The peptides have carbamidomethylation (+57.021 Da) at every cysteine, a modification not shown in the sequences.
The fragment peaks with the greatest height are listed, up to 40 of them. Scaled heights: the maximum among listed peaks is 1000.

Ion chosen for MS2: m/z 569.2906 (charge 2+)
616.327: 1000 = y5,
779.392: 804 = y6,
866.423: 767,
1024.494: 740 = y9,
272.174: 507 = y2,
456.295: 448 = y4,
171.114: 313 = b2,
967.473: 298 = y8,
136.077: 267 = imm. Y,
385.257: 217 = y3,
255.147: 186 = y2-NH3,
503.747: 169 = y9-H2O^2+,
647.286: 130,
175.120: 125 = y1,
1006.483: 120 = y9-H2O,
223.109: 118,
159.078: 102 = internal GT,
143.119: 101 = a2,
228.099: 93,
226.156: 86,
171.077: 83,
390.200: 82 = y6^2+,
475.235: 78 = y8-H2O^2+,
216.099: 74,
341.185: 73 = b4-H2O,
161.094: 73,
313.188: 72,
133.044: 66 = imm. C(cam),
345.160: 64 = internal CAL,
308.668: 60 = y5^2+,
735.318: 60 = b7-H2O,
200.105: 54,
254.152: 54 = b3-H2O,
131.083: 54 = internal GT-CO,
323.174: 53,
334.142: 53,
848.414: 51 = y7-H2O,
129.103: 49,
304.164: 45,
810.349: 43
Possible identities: {"LGTSYCALPR": "99%"}
Mods: only the fixed ones | Matched intensity: 77% | Bond coverage: 8 of 9 | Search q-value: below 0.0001

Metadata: Organism(s): Trichoplusia ni. Conditions of this sample: strain: High Five cells; material: purified recombinant human UBR4/KCMF1/CALM1 complex with copurified insect proteins; extract: HisTrap affinity and size-exclusion purification. For digestion, trypsin was used. Spectra were recorded on Orbitrap Exploris 480 using HCD fragmentation.